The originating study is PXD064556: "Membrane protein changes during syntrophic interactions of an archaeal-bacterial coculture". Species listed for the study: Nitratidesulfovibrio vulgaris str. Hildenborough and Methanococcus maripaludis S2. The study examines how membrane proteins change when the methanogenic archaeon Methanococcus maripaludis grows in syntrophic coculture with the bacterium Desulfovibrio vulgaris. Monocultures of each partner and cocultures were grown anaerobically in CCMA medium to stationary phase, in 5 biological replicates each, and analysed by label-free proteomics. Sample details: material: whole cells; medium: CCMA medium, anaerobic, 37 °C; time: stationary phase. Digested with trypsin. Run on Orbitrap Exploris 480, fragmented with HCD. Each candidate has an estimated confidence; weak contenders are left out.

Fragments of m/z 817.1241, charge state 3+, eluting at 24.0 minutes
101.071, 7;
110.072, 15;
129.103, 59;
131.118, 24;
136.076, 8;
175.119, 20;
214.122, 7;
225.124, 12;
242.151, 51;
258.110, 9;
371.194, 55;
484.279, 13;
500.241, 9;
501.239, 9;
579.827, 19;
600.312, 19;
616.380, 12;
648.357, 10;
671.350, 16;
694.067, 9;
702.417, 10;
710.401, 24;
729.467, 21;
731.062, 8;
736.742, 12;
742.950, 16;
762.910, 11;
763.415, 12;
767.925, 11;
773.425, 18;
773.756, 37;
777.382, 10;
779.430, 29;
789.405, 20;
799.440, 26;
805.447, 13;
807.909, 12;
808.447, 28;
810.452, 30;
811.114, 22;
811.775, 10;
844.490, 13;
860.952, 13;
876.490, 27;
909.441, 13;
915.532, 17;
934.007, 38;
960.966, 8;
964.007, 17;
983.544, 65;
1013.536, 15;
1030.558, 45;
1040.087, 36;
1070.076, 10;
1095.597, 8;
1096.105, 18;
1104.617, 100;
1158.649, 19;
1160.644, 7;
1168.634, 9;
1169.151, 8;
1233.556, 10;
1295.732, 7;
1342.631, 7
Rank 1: IQEIVDKVAASHKDADISLIQR (99%)
PTMs: none | Chemical formula: C106H181N31O35 | Calculated monoisotopic mass: 2448.3336 Da | Intensity explained: 65% | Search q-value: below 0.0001 | Residues whose order the peaks leave open: K7-V8, A9-S11, S18-Q21
Interpreted peaks: Imm-Q 101.071, Imm-H 110.072, y1 175.119, b2-NH3 225.124, b2 242.151, int. QE 258.110, b3 371.194, b4 484.279, y10++ 579.827, y5 616.380, y11++ 648.357, b13++ 710.401, y6 729.467, y20+++ 736.742, y14++ 762.910, y14++ isotope 763.415, b14++ 767.925, y21+++ 779.430, b7-H2O 808.447, p-H2O+++ 811.114, y7 844.490, b16++ 860.952, y16++ 876.490, y8 915.532, y17++ 934.007, y18++ 983.544, y9-NH3 1013.536, y9 1030.558, y19++ 1040.087, y20-H2O++ 1095.597, y20-NH3++ 1096.105, y20++ 1104.617, y10 1158.649, y21++ 1168.634, y11 1295.732